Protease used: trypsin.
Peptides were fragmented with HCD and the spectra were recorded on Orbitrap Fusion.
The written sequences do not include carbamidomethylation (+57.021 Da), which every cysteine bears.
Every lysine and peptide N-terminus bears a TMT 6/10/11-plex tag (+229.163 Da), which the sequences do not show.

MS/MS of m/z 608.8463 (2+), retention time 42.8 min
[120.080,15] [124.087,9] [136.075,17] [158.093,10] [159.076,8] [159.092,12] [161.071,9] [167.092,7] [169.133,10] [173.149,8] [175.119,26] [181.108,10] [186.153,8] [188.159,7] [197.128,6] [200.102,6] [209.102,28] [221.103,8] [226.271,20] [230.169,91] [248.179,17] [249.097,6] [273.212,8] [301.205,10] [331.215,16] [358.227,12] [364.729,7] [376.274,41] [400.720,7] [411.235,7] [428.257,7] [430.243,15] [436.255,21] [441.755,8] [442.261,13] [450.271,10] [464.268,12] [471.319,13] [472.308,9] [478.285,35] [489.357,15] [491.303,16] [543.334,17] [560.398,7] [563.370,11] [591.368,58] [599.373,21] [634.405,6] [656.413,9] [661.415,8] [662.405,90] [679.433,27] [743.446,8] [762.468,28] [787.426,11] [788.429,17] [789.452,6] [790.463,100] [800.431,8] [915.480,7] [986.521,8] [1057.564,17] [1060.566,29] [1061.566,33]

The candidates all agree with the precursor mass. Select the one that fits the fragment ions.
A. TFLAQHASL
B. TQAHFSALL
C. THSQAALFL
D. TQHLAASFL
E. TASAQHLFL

Best fit: A

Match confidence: 0.90
Fragment annotation: 331.215 -> b1+ | 478.285 -> b2+ | 591.368 -> b3+ | 662.405 -> b4+ | 790.463 -> b5+ | 464.268 -> b6++ | 563.370 -> a3+ | 762.468 -> a5+ | 120.080 -> immonium F | 230.169 -> cleaved tag